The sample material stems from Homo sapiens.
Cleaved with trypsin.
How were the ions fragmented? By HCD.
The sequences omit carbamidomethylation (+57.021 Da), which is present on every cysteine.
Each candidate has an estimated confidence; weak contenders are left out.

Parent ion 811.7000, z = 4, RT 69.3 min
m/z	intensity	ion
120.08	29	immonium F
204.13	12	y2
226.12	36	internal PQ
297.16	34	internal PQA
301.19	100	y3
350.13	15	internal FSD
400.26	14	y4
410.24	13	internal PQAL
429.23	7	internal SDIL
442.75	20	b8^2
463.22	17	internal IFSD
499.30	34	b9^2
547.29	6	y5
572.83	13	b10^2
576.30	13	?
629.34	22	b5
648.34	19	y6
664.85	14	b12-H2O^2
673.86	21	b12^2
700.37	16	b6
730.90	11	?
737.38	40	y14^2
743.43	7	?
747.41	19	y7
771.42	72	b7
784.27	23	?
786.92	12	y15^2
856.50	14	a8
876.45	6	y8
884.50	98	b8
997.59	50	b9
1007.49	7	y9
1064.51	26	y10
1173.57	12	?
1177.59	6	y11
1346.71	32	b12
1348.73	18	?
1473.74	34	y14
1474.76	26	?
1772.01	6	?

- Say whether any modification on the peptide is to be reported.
  Yes, it is modified: oxidation on M26.

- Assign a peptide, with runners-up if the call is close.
  RFPLDAAIIFSDILVVPQALGMEVTM[+15.9949]VPGK 0.90

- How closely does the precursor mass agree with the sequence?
  With a calculated m/z of 811.6935, the error comes to +8.1 ppm.

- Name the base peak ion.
  m/z: 301.19 | Ion: y3 | Description: the last 3 residues (PGK), charge 1+

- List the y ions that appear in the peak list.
  y2, y3, y4, y5, y6, y7, y8, y9, y10, y11, y14 and y15.